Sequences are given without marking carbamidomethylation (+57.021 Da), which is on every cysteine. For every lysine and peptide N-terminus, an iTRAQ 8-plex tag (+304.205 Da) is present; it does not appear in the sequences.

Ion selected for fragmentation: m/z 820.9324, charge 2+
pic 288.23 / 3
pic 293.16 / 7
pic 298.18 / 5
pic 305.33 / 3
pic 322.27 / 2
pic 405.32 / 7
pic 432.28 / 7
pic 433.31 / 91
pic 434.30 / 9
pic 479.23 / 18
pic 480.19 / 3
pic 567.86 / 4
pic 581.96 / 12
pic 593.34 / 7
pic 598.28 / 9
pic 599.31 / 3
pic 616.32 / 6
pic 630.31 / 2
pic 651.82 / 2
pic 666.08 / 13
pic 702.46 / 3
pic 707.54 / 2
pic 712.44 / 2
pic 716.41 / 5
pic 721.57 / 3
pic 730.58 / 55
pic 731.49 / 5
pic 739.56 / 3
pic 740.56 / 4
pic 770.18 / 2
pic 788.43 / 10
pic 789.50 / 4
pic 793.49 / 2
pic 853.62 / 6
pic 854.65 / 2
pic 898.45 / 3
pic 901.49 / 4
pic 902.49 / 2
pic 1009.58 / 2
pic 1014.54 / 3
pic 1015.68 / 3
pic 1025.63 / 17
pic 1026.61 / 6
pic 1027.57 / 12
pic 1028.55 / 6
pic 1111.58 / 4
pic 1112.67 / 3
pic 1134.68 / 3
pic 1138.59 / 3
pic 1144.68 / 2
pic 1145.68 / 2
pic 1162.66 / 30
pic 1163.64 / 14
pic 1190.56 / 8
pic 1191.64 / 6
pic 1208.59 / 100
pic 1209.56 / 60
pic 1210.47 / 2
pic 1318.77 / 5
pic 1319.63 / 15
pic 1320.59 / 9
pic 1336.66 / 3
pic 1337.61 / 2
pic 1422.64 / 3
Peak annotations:
1208.59,y11
433.31,b1
1209.56,y11 iso1
730.58,b11++
1162.66,b8
479.23,y4
1025.63,b7
1163.64,b8 iso1
666.08,b10++
581.96,b8++
788.43,y7
598.28,y5-H2O
434.30,b1 iso1
1190.56,y11-H2O
293.16,y2-H2O
405.32,a1
853.62,b5
1026.61,b7 iso1
1191.64,y11-H2O iso1
616.32,y5
789.50,y7 iso1
1111.58,y10
740.56,b4
901.49,y8
599.31,y5-H2O iso1
480.19,y4 iso1
1134.68,a8
1112.67,y10 iso1
1014.54,y9
854.65,b5 iso1
902.49,y8 iso1
712.44,a4
1144.68,b8-H2O
Assignment: QPPLLGDHPAEY - 0.99
PTMs: only the fixed ones
Precursor error: -0.6 ppm
Intensity explained: 80%
Backbone bonds with an ion: 9 of 11
Measured neutral mass: 1639.850 Da
Specificity: one end was not made by the enzyme
Order not fixed by the main ion series: G6-D7, P9-A10

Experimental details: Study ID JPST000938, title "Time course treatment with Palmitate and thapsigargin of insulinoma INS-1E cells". The sample analysed here came from Rattus rattus. Recorded for this sample: material: INS-1E insulinoma cells; strain: INS-1E. Protein cleavage by trypsin. How were the spectra acquired? On LTQ Orbitrap Velos, using CID. Low-resolution MS/MS; allow 0.5 m/z on fragment masses.